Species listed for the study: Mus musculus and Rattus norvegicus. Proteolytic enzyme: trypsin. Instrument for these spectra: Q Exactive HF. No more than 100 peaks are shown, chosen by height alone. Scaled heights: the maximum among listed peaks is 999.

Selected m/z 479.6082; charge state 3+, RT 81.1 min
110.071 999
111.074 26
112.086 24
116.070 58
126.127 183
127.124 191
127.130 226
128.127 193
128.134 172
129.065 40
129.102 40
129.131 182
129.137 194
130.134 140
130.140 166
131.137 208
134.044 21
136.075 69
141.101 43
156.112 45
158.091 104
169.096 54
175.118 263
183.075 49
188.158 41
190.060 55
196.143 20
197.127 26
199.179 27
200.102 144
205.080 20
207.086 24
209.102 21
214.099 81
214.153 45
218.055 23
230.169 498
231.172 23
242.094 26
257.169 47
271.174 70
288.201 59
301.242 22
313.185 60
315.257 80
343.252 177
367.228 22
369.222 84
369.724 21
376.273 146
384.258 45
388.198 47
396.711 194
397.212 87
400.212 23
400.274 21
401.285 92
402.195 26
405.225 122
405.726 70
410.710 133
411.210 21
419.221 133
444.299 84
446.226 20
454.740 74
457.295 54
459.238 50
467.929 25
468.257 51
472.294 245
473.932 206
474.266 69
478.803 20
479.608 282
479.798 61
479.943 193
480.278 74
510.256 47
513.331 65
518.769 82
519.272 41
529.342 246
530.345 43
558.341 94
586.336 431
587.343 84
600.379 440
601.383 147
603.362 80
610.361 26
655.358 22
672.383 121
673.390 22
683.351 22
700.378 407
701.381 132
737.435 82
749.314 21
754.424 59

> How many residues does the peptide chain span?
Residues: 10.

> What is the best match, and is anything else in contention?
(+229.16)-LENNHAQLLR (confidence 99%)

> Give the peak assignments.
- Imm-H, 110.071
- cleaved tag, 230.169
- y5, 600.379
- b3, 586.336
- b4, 700.378
- precursor+++, 479.608
- y1, 175.118
- y4, 529.342
- b2, 472.294
- reporter, 127.130
- reporter, 131.137
- precursor-NH3+++, 473.932
- reporter, 129.137
- precursor+++ isotope, 479.943
- reporter, 128.127
- reporter, 127.124
- reporter, 126.127
- reporter, 129.131
- b1, 343.252
- reporter, 128.134
- reporter, 130.140
- y5 isotope, 601.383
- int(AQ), 200.102
- reporter, 130.134
- b5++, 419.221
- b5-NH3++, 410.710
- b4 isotope, 701.381
- a4, 672.383
- y1-NH3, 158.091
- a3, 558.341
- y3, 401.285
- a2, 444.299
- y6++, 369.222
- b3 isotope, 587.343
- y6, 737.435
- b7++, 518.769
- a1, 315.257
- b6++, 454.740
- precursor+++ 2nd isotope, 480.278
- y2-NH3, 271.174
- precursor-NH3+++ isotope, 474.266
- int(AQL), 313.185
- y2, 288.201
- b7-NH3++, 510.256
- y3-NH3, 384.258
- y4 isotope, 530.345
- b7++ isotope, 519.272
- Imm-H isotope, 111.074
- Imm-R-NH3, 112.086
- cleaved tag isotope, 231.172
- a4 isotope, 673.390
- b4-NH3, 683.351
- y6++ isotope, 369.724
- int(HA), 209.102
- b5-NH3++ isotope, 411.210
- b6-NH3++, 446.226